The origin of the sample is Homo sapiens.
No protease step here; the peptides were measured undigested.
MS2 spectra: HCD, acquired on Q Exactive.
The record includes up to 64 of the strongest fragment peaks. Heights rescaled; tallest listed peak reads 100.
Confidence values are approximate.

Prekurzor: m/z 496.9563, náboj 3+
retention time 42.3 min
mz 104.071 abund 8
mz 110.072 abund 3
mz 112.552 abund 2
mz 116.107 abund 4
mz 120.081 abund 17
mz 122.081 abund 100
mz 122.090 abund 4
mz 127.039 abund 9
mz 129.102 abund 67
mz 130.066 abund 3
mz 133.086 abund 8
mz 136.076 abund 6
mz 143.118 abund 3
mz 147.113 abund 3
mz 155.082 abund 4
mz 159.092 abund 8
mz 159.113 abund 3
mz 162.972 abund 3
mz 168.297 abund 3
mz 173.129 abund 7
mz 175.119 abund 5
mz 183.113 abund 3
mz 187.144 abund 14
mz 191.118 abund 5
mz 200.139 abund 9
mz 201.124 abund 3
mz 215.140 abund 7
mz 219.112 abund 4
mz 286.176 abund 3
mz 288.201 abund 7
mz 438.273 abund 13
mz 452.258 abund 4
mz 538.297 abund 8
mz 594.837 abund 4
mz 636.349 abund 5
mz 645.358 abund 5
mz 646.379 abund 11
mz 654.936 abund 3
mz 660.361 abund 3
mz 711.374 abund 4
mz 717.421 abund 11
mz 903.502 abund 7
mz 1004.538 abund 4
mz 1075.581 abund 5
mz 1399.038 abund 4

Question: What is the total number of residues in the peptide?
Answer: 13 amino acid residues.

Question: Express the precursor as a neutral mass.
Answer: 1487.847 Da. Working: subtract the proton mass 1.00728 from the m/z, then multiply by 3.

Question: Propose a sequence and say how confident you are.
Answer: AKTLATWATKELR (prob. 99%)

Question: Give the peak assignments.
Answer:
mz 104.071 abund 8 unassigned
mz 110.072 abund 3 unassigned
mz 112.552 abund 2 unassigned
mz 116.107 abund 4 unassigned
mz 120.081 abund 17 unassigned
mz 122.081 abund 100 unassigned
mz 122.090 abund 4 unassigned
mz 127.039 abund 9 unassigned
mz 129.102 abund 67 unassigned
mz 130.066 abund 3 unassigned
mz 133.086 abund 8 unassigned
mz 136.076 abund 6 unassigned
mz 143.118 abund 3 unassigned
mz 147.113 abund 3 unassigned
mz 155.082 abund 4 unassigned
mz 159.092 abund 8 imm(W)
mz 159.113 abund 3 unassigned
mz 162.972 abund 3 unassigned
mz 168.297 abund 3 unassigned
mz 173.129 abund 7 unassigned
mz 175.119 abund 5 y1
mz 183.113 abund 3 b2-NH3
mz 187.144 abund 14 unassigned
mz 191.118 abund 5 unassigned
mz 200.139 abund 9 b2
mz 201.124 abund 3 unassigned
mz 215.140 abund 7 unassigned
mz 219.112 abund 4 unassigned
mz 286.176 abund 3 int TLA
mz 288.201 abund 7 y2
mz 438.273 abund 13 unassigned
mz 452.258 abund 4 y7(2+)
mz 538.297 abund 8 y9(2+)
mz 594.837 abund 4 y10(2+)
mz 636.349 abund 5 y11-H2O(2+)
mz 645.358 abund 5 y11(2+)
mz 646.379 abund 11 y5
mz 654.936 abund 3 unassigned
mz 660.361 abund 3 unassigned
mz 711.374 abund 4 unassigned
mz 717.421 abund 11 y6
mz 903.502 abund 7 y7
mz 1004.538 abund 4 y8
mz 1075.581 abund 5 y9
mz 1399.038 abund 4 unassigned

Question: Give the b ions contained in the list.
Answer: b2.

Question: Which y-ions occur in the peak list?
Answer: y1, y2, y5, y6, y7, y8, y9, y10 and y11.

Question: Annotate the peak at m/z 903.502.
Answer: Ion y7 is the peak at m/z 903.502: the last 7 residues (WATKELR), charge 1+.

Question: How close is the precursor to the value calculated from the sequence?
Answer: Error +0.7 ppm vs. calculated m/z 496.9559.